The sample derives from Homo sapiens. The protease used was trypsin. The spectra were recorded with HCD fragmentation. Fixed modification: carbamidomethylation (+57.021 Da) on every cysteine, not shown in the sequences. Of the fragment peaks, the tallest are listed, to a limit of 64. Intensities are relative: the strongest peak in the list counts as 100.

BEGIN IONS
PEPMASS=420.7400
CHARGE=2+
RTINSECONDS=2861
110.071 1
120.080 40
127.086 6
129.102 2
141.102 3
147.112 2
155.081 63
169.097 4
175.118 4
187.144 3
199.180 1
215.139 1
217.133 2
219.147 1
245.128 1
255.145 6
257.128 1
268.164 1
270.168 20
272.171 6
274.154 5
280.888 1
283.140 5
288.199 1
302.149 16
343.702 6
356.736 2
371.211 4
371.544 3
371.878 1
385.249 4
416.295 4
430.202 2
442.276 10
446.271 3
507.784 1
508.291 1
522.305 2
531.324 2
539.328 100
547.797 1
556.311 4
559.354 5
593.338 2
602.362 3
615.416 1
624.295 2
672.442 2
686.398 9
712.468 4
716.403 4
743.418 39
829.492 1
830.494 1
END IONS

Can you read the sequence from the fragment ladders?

The neutral mass of the precursor (m/z 420.7400, 2+) is 839.465 Da.

y-ion series, C-terminus onward, starting at 19.018 (water plus a proton):
y1 175.118: +156.100 = R
y2 272.171: +97.053 = P
y4 442.276: +170.105 = possibly A + V, or G + L/I
y5 539.328: +97.052 = P
y6 686.398: +147.070 = F
y7 743.418: +57.020 = G
Between the last y ion and the whole peptide (MH+): 97.05 = P

b ions: N-terminus first, starting mass one proton (1.007):
b2 155.081: +154.074 = possibly G + P
b3 302.149: +147.068 = F

These singly charged ions give only part of the sequence: PGFP{170.105}PR.

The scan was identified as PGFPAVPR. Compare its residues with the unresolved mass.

170.105 Da is AV, whose residues add up to 170.106.
Peptide mass: 839.465 Da (calculated).

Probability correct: 0.99
Peaks accounted for: 175.118 y1 +R; 272.171 y2 +P; 442.276 y4 +AV; 539.328 y5 +P; 270.168 y5++; 686.398 y6 +F; 343.702 y6++; 743.418 y7 +G; 155.081 b2 +PG; 302.149 b3 +F; 255.145 y2-NH3; 522.305 y5-NH3; 127.086 a2; 274.154 a3; 141.102 int(PA-CO); 169.097 int(PA); 217.133 int(FP-CO); 245.128 int(FP); 268.164 int(PAV); 120.080 imm. F